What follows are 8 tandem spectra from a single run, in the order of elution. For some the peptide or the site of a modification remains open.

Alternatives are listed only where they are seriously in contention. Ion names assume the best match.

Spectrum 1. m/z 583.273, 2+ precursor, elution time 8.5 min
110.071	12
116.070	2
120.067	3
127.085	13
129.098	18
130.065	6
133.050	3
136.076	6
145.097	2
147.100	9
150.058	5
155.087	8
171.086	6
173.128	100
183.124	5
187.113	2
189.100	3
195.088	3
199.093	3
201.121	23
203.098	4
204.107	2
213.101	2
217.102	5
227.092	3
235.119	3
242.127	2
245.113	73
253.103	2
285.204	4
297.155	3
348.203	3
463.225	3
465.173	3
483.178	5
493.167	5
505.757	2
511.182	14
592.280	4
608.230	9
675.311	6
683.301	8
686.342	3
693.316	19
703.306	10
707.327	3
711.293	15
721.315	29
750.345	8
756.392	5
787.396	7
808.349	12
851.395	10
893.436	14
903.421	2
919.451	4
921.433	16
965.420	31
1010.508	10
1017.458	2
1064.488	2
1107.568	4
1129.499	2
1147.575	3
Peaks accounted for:
- 110.071: imm. H
- 173.128: a2
- 201.121: b2
- 235.119: internal HP
- 245.113: y2
- 348.203: internal HPI
- 683.301: a6
- 707.327: y6
- 711.293: b6
- 808.349: b7
- 893.436: a8
- 903.421: b8-H2O
- 921.433: b8
- 965.420: y8
- 1064.488: y9
Best hit: TVEEDHPIPE (prob. 0.98)
Intensity explained: 52%
Backbone bonds with an ion: 6 of 9
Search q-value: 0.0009
Peptide ends: one end was not made by the enzyme

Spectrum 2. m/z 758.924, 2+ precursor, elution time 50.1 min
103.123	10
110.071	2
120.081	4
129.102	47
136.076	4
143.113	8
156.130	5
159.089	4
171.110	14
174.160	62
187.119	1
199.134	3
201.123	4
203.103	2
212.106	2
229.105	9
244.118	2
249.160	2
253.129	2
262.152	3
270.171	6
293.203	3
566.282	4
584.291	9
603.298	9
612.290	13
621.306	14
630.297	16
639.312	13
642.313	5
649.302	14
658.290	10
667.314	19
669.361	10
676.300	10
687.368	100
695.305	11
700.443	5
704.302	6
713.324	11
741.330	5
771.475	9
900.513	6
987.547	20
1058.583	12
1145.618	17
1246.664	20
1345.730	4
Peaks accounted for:
- 171.110: b2
- 700.443: y6
- 771.475: y7
- 900.513: y8
- 987.547: y9
- 1058.583: y10
- 1145.618: y11
- 1246.664: y12
- 1345.730: y13
Best hit: AVVTSASEAAEVLLR isolated at M+1 (prob. 0.99)
Intensity explained: 19%
Backbone bonds with an ion: 8 of 14
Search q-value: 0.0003

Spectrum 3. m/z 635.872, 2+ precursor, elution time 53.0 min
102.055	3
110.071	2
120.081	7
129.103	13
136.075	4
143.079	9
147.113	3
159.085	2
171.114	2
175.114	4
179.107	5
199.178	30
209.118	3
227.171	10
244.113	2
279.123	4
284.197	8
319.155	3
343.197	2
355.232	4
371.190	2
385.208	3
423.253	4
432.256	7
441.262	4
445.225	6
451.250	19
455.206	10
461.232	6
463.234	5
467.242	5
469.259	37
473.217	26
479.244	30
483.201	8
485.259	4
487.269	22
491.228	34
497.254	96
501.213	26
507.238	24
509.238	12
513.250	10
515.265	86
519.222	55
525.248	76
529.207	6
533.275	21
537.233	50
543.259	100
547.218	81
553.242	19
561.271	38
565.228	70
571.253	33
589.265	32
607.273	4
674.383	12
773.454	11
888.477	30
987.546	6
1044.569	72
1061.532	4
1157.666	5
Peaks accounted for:
- 102.055: imm. E
- 199.178: a2
- 284.197: b3
- 432.256: y4
- 674.383: y6
- 773.454: y7
- 888.477: y8
- 987.546: y9
- 1044.569: y10
Best hit: IIGVDVIEGSLR (prob. 0.90)
Intensity explained: 13%
Backbone bonds with an ion: 6 of 11
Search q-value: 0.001
Peptide ends: one end was not made by the enzyme

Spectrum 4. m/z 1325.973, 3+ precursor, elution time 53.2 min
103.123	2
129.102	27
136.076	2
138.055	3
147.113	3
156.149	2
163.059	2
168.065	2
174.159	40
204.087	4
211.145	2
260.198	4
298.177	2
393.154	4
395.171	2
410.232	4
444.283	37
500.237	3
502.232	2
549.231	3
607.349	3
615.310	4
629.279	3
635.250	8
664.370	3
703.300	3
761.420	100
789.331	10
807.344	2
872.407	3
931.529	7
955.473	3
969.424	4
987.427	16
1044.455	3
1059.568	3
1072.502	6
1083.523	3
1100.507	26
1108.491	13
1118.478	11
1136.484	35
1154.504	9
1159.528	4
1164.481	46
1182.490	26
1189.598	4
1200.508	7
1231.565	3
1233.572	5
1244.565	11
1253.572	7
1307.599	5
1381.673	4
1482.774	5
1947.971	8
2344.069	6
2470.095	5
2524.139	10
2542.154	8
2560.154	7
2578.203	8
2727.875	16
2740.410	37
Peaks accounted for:
- 129.102: y1-H2O
- 136.076: imm. Y
- 147.113: y1
- 260.198: y2
- 298.177: internal PSL
- 444.283: y4
- 500.237: b5
- 502.232: internal PGYPS
- 607.349: y5
- 629.279: b6
- 664.370: y6
- 761.420: y7
- 872.407: b8
- 931.529: y9
- 969.424: b9-H2O
- 987.427: b9
- 1100.507: b10
- 1381.673: b13
Best hit: AADELEDKDIPLAQIDCTENQQLCQEQGIPGYPSLK isolated at M+3 (prob. 0.85); alternatively another sequence or form (prob. 0.15)
Intensity explained: 38%
Backbone bonds with an ion: 13 of 35
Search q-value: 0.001

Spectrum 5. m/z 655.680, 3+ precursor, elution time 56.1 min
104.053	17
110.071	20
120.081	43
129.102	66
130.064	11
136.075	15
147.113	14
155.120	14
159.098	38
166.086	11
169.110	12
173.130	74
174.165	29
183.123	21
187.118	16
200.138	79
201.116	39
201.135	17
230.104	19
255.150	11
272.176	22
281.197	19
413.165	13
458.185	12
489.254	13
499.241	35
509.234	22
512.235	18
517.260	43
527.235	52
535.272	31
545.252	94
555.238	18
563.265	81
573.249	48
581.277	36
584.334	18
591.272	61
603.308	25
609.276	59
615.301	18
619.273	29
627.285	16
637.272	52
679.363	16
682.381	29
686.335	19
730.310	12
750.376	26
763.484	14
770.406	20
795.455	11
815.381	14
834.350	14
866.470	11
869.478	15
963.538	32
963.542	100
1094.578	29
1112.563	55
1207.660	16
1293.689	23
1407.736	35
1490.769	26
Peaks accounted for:
- 104.053: imm. M
- 110.071: imm. H
- 129.102: y1-H2O
- 147.113: y1
- 200.138: a2
- 458.185: b4
- 679.363: y6-NH3
- 795.455: y7
- 866.470: y8
- 963.538: y9
- 1094.578: y10
- 1207.660: y11
Best hit: NIDDLSVLMPAVNQIGHK isolated at M+1 (prob. 0.90)
Intensity explained: 17%
Backbone bonds with an ion: 7 of 17
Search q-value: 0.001

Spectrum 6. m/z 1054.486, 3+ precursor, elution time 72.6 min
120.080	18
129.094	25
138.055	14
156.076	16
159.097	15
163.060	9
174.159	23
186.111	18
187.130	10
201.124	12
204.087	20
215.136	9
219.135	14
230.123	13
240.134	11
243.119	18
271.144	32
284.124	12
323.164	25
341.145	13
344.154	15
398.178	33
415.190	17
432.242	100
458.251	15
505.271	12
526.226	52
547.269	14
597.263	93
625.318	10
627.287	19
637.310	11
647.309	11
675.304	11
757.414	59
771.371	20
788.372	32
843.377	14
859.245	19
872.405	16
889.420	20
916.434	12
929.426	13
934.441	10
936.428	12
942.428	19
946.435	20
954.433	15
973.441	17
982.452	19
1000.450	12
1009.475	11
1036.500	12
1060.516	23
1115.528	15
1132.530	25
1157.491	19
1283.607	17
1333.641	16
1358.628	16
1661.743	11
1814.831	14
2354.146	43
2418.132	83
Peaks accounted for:
- 120.080: imm. F
- 159.097: y3-H2O 2+
- 284.124: b3-NH3
- 341.145: b4-NH3
- 415.190: b5
- 432.242: y4
- 526.226: b6
- 547.269: y5
- 597.263: b7
- 757.414: y7
- 1060.516: y10
- 2418.132: y21
Best hit: QATGGQ(-nh3)AFPQM(ox)VFDHWSTLSTDPLDPSTK (prob. 0.30); alternatively another sequence or form (prob. 0.70)

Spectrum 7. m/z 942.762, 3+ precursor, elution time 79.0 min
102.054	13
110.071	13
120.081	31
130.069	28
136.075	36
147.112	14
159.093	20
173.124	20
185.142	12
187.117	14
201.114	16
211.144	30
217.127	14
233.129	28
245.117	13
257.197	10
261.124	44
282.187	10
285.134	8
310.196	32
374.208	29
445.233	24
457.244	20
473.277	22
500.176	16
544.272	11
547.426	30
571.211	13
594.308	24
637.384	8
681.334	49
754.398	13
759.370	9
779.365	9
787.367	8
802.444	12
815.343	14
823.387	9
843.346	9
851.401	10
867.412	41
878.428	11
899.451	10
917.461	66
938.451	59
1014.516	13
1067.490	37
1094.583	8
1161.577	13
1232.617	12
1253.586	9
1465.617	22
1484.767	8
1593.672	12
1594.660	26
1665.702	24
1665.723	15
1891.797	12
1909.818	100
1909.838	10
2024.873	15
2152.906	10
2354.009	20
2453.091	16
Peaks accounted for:
- 102.054: imm. E
- 110.071: imm. H
- 120.081: imm. F
- 136.075: imm. Y
- 147.112: y1
- 159.093: imm. W
- 211.144: internal PI
- 233.129: a2
- 261.124: b2
- 285.134: internal HF
- 374.208: b3
- 457.244: y3
- 473.277: b4
- 594.308: y4
- 681.334: y5
- 802.444: b7
- 867.412: y6
- 899.451: b8-H2O
- 917.461: b8
- 938.451: y7
- 1014.516: b9
- 1067.490: y8
- 1161.577: b10
- 1232.617: b11
- 1253.586: y9
- 1465.617: y11
- 1594.660: y12
- 1665.702: y13
- 1891.797: y15-H2O
- 1909.818: y15
- 2024.873: y16
- 2354.009: y19
- 2453.091: y20
Best hit: YPIVSIEDPFAED(-h2o)DWEAWSHFYK (prob. 0.45); alternatively YPIVSIEDPFAEDD(-h2o)WEAWSHFYK (prob. 0.45)
The doubt is over which residue is modified.

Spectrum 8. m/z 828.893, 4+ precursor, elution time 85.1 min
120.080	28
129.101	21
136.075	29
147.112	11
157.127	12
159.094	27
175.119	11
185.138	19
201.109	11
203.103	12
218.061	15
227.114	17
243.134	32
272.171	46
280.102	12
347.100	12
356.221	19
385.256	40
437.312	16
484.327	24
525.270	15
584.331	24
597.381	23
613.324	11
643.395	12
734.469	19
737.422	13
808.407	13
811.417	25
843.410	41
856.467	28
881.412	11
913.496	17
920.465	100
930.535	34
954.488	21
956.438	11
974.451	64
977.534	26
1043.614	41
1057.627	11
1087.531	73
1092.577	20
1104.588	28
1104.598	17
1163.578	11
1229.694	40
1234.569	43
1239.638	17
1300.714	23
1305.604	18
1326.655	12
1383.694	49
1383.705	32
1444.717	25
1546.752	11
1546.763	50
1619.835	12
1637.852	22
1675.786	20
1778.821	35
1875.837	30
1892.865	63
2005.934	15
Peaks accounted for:
- 120.080: imm. F
- 136.075: imm. Y
- 175.119: y1
- 203.103: internal TT
- 218.061: internal NC
- 272.171: y2
- 347.100: internal NCE
- 385.256: y3
- 484.327: y4
- 734.469: y6
- 843.410: b8
- 881.412: y15-NH3 2+
- 956.438: b9-H2O
- 974.451: b9
- 977.534: y8
- 1087.531: b10
- 1092.577: y9
- 1234.569: b11
- 1239.638: y10
- 1305.604: b12
- 1326.655: y11
- 1383.705: y12
- 1546.763: y13
- 1675.786: y14
- 1778.821: y15
- 1875.837: y16-NH3
- 1892.865: y16
- 2005.934: y17
Best hit: LPSDITTDMLM(ox)AINCEYGSFDNEHLVLPR isolated at M+2 (prob. 0.98)
Intensity explained: 50%
Backbone bonds with an ion: 19 of 28
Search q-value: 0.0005

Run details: The peptides come from proteins digested with trypsin.